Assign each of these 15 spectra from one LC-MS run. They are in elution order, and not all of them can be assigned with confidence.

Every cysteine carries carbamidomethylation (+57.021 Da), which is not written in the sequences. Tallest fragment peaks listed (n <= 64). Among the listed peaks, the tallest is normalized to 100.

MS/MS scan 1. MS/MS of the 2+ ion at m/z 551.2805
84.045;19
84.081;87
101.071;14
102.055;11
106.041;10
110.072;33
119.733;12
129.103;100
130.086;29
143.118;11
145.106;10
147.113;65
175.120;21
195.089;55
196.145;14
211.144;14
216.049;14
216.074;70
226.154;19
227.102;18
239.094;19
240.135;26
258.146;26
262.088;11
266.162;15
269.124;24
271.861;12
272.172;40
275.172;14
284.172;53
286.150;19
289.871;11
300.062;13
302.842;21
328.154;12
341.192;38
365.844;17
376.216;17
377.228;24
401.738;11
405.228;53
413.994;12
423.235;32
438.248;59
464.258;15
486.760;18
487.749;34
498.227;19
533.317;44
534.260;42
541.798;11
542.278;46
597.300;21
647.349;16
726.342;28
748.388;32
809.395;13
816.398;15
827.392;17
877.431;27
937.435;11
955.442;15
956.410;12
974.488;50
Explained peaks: y1 +K at 147.113, y2 +Q at 275.172, y3 +T at 376.216, y7 at 816.398, y8(2+) +R at 486.760, b2 +ER at 286.150, b4 +PD at 498.227, b5 +V at 597.300, b6 +E at 726.342, b7 +T at 827.392, b8 +Q at 955.442, y1-18 at 129.103, y1-17 at 130.086, y2-17 at 258.146, b2-17 at 269.124, b8-18 at 937.435, a1 at 102.055, p-18(2+) at 542.278, imm(E-18) at 84.045, imm(K-17) at 84.081, imm(Q) at 101.071
Top candidate: ERPDVETQK
Match confidence: near certain, 99%
Probable second peptide in the scan: KPETLGSNTR, charge 2, m/z 551.80; its peaks: y1 at 175.120, b2 at 226.154, y5 at 534.260, y6 at 647.349, y8 at 877.431, y9 at 974.488

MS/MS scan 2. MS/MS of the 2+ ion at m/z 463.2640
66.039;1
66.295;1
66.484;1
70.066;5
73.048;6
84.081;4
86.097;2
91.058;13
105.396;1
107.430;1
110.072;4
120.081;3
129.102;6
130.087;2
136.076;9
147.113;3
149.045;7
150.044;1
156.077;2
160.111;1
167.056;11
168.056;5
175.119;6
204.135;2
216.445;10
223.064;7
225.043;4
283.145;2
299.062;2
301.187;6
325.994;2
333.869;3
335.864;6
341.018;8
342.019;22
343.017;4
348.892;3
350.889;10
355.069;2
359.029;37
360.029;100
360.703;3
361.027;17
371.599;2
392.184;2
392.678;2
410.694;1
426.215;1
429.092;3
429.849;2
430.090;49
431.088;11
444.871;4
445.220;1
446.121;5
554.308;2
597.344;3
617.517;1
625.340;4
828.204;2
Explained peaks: y1 +K at 147.113, y2 +G at 204.135, y3 +P at 301.187, b5 at 554.308, b6 +A at 625.340, y1-18 at 129.102, y1-17 at 130.087, a6 at 597.344, imm(P) at 70.066, imm(K-17) at 84.081
Top candidate: RSPVNAPGK
Match confidence: very likely, 90%

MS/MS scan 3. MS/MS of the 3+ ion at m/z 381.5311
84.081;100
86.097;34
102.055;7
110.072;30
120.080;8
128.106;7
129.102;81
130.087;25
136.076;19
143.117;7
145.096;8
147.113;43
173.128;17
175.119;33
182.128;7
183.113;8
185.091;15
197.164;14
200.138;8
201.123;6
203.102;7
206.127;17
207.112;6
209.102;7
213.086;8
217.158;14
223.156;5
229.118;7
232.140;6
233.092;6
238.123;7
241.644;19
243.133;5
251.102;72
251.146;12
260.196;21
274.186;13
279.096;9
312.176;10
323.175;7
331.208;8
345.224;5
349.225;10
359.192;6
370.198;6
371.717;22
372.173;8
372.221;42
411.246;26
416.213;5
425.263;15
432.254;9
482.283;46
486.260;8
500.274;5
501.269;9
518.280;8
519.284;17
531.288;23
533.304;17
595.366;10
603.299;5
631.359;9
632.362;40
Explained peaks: y1 +K at 147.113, y3 +PD at 359.192, y4 +G at 416.213, b2 +SL at 201.123, y1-18 at 129.102, y1-17 at 130.087, b2-18 at 183.113, a2 at 173.128, imm(K-17) at 84.081, imm(L/I) at 86.097, imm(E) at 102.055
Top candidate: SLREPGSGPDK
Match confidence: very likely, 90%

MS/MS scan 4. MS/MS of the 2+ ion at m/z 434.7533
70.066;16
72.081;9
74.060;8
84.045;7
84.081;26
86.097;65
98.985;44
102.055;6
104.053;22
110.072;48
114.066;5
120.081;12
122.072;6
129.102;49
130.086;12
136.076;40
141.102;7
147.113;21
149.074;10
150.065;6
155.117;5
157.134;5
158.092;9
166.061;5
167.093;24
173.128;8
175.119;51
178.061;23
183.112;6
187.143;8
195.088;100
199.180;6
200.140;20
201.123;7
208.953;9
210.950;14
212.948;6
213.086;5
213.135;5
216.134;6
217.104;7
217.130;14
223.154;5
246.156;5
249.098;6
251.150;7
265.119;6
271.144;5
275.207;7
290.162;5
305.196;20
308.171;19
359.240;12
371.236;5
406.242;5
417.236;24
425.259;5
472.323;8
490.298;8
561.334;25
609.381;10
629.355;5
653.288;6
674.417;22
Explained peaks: y1 +R at 175.119, y4 +LTT at 490.298, y5 +A at 561.334, y6 +L at 674.417, y7(2+) +H at 406.242, b2 +GH at 195.088, b3 +L at 308.171, y1-17 at 158.092, b3-18 at 290.162, a2 at 167.093, imm(T) at 74.060, imm(L/I) at 86.097, imm(H) at 110.072
Top candidate: GHLALTTR
Match confidence: near certain, 98%

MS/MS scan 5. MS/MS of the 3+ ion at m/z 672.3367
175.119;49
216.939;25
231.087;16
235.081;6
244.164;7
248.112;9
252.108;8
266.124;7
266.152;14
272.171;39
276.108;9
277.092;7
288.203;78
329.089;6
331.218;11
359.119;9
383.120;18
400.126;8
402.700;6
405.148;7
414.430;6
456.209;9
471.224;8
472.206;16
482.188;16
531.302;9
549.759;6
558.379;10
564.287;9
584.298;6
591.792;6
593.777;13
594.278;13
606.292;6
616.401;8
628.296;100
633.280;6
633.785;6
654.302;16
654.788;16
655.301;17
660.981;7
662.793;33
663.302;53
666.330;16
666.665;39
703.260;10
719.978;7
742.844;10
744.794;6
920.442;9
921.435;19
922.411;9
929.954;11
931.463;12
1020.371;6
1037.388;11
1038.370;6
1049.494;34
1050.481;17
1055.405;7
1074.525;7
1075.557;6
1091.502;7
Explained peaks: y1 +R at 175.119, y2 +R at 331.218, y4 +AE at 531.302, y4(2+) at 266.152, y7(2+) +GTD at 402.700, y8(2+) +H at 471.224, y16(2+) at 929.954, b13(2+) at 742.844, y16-17(2+) at 921.435, p-18(3+) at 666.330, p-17(3+) at 666.665
Top candidate: RLIACFQGQHGTDAERR
Match confidence: very likely, 90%

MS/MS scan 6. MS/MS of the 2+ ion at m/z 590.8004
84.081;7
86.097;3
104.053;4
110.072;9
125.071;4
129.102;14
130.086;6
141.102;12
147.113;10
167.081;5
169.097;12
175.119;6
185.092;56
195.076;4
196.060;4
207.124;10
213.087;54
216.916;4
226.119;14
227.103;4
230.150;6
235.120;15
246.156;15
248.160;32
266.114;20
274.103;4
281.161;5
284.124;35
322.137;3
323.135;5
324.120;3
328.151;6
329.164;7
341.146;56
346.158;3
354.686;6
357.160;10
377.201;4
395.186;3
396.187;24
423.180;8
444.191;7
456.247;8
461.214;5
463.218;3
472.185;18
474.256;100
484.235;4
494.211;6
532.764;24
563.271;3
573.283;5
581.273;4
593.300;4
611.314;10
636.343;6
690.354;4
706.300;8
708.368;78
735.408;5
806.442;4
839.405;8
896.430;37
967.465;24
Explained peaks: y1 +R at 175.119, y2 +A at 246.156, y5 +FKD at 636.343, y6 +V at 735.408, y7 +A at 806.442, b3 +TGD at 274.103, imm(K-17) at 84.081
Top candidate: TGDTAVFKDAR
Match confidence: very likely, 90%

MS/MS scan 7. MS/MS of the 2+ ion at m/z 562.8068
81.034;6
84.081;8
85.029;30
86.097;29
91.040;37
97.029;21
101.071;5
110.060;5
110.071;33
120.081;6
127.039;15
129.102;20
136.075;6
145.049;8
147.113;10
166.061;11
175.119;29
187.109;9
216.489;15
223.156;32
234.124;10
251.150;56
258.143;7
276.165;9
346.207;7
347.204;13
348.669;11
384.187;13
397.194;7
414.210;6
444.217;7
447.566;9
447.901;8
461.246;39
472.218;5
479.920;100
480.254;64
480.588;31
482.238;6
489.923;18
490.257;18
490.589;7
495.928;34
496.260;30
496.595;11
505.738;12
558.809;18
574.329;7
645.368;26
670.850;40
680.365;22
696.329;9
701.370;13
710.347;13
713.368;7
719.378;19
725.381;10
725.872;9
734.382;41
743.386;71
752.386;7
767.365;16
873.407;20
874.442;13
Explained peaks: y1 +K at 147.113, y3 +AQ at 346.207, b2 +HL at 251.150, y1-18 at 129.102, y2-17 at 258.143, a2 at 223.156, imm(K-17) at 84.081, imm(L/I) at 86.097, imm(Q) at 101.071, imm(H) at 110.071
Top candidate: HLSAGDVVAQK
Match confidence: very likely, 90%

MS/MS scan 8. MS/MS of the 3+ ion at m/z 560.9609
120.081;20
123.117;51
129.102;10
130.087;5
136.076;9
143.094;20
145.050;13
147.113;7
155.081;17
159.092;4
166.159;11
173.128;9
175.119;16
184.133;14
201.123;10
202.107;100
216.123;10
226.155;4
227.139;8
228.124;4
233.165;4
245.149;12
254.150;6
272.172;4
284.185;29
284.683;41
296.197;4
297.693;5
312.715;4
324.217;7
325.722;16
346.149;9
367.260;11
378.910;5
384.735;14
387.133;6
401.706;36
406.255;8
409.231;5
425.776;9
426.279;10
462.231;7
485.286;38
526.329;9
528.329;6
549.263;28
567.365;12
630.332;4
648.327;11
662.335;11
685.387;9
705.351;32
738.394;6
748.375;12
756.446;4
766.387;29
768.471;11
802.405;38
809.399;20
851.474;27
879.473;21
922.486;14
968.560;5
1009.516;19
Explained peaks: y1 +R at 175.119, y4 +SAE at 462.231, y5 +S at 549.263, y6 +V at 648.327, y7 +G at 705.351, y8 +P at 802.405, y8(2+) at 401.706, b6 at 766.387, b7 +I at 879.473, b5-17 at 662.335, b6-18 at 748.375, a2 at 233.165, a6 at 738.394, a7 at 851.474, int(PGV) at 254.150, imm(F) at 120.081
Top candidate: IFRDFSIPGVSSAER
Match confidence: near certain, 99%

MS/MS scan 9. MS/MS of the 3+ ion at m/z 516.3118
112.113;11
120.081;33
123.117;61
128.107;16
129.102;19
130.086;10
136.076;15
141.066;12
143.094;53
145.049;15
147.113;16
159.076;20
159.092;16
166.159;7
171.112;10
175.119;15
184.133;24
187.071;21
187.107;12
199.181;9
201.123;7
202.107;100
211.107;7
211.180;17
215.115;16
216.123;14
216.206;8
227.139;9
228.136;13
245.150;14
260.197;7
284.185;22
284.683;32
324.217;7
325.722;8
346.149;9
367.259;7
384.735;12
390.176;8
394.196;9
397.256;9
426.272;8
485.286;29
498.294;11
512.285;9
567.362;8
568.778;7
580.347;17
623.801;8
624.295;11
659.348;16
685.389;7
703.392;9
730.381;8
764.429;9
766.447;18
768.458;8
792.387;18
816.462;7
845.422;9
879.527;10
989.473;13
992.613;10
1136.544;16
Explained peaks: y1 +K at 147.113, y5 at 580.347, y7 +SV at 766.447, y8 +L at 879.527, y9 +L at 992.613, b2 +LG at 171.112, y1-18 at 129.102, y1-17 at 130.086, imm(F) at 120.081
Top candidate: LGPTSVLLSVSAFKK
Match confidence: very likely, 90%

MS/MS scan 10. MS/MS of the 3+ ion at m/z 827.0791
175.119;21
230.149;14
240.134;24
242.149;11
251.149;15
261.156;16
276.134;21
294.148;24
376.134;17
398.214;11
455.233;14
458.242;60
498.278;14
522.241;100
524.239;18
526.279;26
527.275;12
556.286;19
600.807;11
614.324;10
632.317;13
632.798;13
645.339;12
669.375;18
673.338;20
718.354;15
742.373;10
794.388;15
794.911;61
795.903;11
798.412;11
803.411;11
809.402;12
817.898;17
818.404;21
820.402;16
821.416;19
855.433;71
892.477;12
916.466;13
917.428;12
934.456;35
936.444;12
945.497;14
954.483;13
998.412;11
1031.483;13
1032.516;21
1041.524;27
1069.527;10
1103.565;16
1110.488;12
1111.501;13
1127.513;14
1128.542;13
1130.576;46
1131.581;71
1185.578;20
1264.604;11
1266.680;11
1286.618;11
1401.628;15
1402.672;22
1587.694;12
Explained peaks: y2 +NK at 261.156, y3 +H at 398.214, y4 +G at 455.233, y5 +T at 556.286, y6 +I at 669.375, y7 +E at 798.412, y8 +G at 855.433, y9 +V at 954.483, y10 +S at 1041.524, y12 +GS at 1185.578, y13 +T at 1286.618, y15(2+) +WD at 794.388, b8 at 892.477, b2-18 at 240.134, b6-18 at 614.324, b20-18(2+) at 1032.516, a2 at 230.149, p-17(3+) at 821.416
Top candidate: EKFGAVFLWDTGSSVGEITGHNK
Match confidence: near certain, 99%
Probable second peptide in the scan: FAGLHFFNPVPM[+15.9949]MK, charge 2, m/z 826.41; its peaks: b3 at 276.134, y4 at 522.241, b5 at 526.279, b8 at 934.456, b10 at 1130.576

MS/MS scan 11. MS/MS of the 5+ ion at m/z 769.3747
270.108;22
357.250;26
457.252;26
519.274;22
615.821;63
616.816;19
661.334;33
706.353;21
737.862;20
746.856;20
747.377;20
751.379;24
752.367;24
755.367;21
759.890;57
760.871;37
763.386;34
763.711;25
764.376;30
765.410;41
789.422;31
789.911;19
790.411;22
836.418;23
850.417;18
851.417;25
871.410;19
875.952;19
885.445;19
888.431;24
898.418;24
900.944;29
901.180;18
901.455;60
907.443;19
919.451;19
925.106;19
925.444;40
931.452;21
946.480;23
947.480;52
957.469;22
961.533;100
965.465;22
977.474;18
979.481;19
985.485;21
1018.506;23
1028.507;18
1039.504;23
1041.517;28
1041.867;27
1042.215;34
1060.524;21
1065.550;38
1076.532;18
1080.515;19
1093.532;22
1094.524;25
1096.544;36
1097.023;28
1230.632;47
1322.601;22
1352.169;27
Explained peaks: y5 at 519.274, y7 +FV at 765.410, y9 +PV at 961.533, y12 +PGD at 1230.632, y12(2+) at 615.821, y15(2+) +PLH at 789.422, y24(3+) at 901.455, int(PGD) at 270.108
Top candidate: NESGDM[+15.9949]AAVIHPNLQDQDWKPLHPGDPVFVSLDGK
Match confidence: toss-up, 60%
Alternatives: another sequence or form - toss-up, 40%

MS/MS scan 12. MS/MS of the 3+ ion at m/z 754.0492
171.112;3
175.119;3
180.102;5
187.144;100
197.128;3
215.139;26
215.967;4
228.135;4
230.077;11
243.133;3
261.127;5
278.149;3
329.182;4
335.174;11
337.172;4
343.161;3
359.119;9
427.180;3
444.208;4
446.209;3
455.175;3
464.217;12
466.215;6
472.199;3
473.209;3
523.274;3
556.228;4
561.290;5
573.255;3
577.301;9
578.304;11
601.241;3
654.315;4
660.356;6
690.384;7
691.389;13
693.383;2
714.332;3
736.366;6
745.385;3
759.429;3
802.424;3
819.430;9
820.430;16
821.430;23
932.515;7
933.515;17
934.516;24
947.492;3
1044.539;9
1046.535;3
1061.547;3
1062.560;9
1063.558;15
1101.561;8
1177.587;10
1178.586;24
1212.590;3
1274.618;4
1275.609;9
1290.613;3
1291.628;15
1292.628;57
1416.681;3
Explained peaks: y5 at 561.290, y6 +V at 660.356, y7 +V at 759.429, y9 +GM at 947.492, y10 +P at 1044.539, y11 +G at 1101.561, b2 +IM[+15.9949] at 261.127, b7 at 736.366, y12-17 at 1212.590, b2-64 at 197.128
Top candidate: IM[+15.9949]LFTGGPPTQGPGMVVGDELK
Match confidence: very likely, 90%
Probable second peptide in the scan: TLNDELEIIEGMK, charge 2, m/z 752.88; its peaks: b2 at 215.139, b3 at 329.182, y3 at 335.174, b4 at 444.208, y4 at 464.217, b5 at 573.255, y5 at 577.301, y6 at 690.384, y7 at 819.430, y8 at 932.515

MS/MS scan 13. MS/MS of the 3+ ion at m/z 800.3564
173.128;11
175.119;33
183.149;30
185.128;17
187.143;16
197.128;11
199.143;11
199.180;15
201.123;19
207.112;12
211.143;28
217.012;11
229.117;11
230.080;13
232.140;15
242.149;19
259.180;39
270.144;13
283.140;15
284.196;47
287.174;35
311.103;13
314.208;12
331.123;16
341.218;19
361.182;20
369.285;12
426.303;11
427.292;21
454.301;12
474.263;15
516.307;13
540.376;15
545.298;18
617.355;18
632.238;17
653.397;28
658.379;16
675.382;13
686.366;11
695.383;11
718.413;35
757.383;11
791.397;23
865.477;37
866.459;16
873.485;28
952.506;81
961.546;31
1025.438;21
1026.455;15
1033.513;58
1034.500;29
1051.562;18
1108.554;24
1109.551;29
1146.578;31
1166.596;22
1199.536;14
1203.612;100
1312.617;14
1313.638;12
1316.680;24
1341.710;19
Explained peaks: y1 +R at 175.119, y4 +LVE at 516.307, y5 +T at 617.355, y6 +T at 718.413, y7 +F at 865.477, y8 +S at 952.506, y9 +V at 1051.562, y10 +D at 1166.596, b2 +YM[+15.9949] at 311.103
Top candidate: YM[+15.9949]YDNWESQDVSFTTLVER
Match confidence: near certain, 99%

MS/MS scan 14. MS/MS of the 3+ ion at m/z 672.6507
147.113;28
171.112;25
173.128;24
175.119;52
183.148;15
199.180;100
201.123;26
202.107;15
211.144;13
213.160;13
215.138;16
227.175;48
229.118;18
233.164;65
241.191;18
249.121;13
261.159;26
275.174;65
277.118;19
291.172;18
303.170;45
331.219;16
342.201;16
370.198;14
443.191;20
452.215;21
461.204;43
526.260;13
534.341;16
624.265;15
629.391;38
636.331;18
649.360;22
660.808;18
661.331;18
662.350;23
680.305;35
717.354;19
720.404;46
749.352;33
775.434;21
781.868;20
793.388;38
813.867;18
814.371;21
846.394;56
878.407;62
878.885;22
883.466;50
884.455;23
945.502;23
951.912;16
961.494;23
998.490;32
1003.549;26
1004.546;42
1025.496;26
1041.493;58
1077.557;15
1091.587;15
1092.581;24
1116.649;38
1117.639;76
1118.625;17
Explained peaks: y1 +R at 175.119, y2 +R at 331.219, y8(2+) at 526.260, y12(2+) at 749.352, y13(2+) +E at 813.867, b2 +LF at 261.159, y12-64(2+) at 717.354, y13-64(2+) at 781.868, a2 at 233.164, y13(2+)+i at 814.371
Top candidate: LFEELAM[+15.9949]DVYDEVDRR
Match confidence: very likely, 90%

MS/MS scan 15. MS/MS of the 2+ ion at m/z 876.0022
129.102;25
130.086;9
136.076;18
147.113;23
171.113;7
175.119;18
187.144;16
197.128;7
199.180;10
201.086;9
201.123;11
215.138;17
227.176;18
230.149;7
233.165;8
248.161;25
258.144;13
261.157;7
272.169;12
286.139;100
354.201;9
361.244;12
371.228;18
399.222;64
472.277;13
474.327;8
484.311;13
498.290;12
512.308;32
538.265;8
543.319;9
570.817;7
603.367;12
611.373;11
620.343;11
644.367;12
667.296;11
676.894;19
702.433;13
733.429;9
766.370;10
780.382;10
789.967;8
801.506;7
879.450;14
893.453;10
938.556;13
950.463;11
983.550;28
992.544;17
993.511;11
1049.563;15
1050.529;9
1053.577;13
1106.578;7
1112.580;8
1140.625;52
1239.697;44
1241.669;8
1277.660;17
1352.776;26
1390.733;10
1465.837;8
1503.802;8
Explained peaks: y1 +K at 147.113, y2 +T at 248.161, y3 +L at 361.244, y4 +L at 474.327, y5 +E at 603.367, y6 +V at 702.433, y7 +V at 801.506, y8 +H at 938.556, y9 +D at 1053.577, y10 +S at 1140.625, y10(2+) at 570.817, y11 +V at 1239.697, y11(2+) at 620.343, y12 +L at 1352.776, y12(2+) at 676.894, y13 +L at 1465.837, y13(2+) at 733.429, y14(2+) +I at 789.967, b3 +GDI at 286.139, b4 +L at 399.222, b5 +L at 512.308, b6 +V at 611.373, b10 at 1049.563, b12 +VE at 1277.660, b13 +L at 1390.733, y1-18 at 129.102, y1-17 at 130.086, y2-18 at 230.149, a3 at 258.144, a4 at 371.228, a5 at 484.311, int(LT-28) at 187.144, int(LT-18) at 197.128, int(IL-28) at 199.180, int(LT) at 215.138, int(IL) at 227.176
Top candidate: GDILLVSDHVVELLTK
Match confidence: near certain, 99%

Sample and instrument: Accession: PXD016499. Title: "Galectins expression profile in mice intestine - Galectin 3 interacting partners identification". Source organism: Mus musculus. Recorded for this sample: strain: C57BL/6; material: jejunum enterocytes. Protease: trypsin. Method used for fragmentation: HCD.